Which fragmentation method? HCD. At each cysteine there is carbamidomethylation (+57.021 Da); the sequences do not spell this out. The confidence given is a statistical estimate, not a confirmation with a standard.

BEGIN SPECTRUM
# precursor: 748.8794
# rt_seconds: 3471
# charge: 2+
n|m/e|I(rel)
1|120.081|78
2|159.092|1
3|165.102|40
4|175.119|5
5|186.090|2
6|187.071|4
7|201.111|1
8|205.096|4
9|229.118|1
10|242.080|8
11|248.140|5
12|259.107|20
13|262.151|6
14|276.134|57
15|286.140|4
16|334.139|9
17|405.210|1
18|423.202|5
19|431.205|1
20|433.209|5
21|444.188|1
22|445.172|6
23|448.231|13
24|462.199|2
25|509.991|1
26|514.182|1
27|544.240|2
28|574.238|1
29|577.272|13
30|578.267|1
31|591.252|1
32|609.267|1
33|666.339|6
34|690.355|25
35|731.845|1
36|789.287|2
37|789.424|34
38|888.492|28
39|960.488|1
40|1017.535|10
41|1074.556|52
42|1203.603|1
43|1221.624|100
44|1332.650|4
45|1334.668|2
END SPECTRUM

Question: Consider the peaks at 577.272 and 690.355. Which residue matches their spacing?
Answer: The gap is 113.083, which matches leucine or isoleucine (L/I), residue mass 113.084.

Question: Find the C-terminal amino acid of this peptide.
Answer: The residue is arginine (R).

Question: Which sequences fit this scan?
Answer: FQFGEVVLEWSR
Match probability: 99%
Lower-ranked matches: none

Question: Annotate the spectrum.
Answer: 120.081 [Imm-F], 159.092 [Imm-W], 175.119 [y1], 187.071 [internal GE], 205.096 [internal FG], 229.118 [internal EV], 248.140 [a2], 259.107 [b2-NH3], 262.151 [y2], 276.134 [b2], 286.140 [internal GEV], 334.139 [internal FGE], 423.202 [b3], 431.205 [y3-NH3], 433.209 [internal FGEV], 448.231 [y3], 462.199 [internal QFGE], 577.272 [y4], 591.252 [b5-H2O], 609.267 [b5], 666.339 [y11-H2O 2+], 690.355 [y5], 789.424 [y6], 888.492 [y7], 1017.535 [y8], 1074.556 [y9], 1203.603 [y10-H2O], 1221.624 [y10], 1332.650 [y11-NH3]